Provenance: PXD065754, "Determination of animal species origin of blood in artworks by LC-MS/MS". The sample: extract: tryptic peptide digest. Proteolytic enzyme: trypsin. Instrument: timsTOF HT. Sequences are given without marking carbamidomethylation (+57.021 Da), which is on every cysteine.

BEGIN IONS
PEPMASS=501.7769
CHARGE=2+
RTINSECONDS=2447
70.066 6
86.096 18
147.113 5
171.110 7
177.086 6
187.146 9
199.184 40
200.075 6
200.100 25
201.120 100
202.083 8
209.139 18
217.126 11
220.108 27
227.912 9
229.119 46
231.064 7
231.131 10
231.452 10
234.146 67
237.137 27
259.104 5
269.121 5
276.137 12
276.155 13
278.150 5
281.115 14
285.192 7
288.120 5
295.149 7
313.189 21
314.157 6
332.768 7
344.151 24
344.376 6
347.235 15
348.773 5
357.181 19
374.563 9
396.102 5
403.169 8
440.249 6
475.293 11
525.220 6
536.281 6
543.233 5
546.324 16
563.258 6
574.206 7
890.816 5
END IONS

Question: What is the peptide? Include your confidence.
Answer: IDDIAGALSK (very high)

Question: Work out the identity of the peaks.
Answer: {"imm L/I": 86.10, "y(1)": 147.11, "a(2)": 201.12, "b(2)": 229.12, "internal DD": 231.06, "y(2)": 234.15, "internal IAGA": 313.19, "b(3)": 344.15, "y(3)": 347.24, "internal DIAG": 357.18, "y(5)": 475.29, "y(6)": 546.32}

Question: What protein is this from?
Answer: Hemoglobin subunit alpha-A (A0A8B9IH73, Anser cygnoides), residues 74 to 83; it is shared, with other genes numbering 2.

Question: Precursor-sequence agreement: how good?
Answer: Referenced to the computed m/z of 501.7769, the error is -0.1 ppm.

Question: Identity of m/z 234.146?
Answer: At m/z 234.146 the ion is y(2), which denotes the last 2 residues (SK), charge 1+.

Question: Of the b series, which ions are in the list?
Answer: b2 and b3.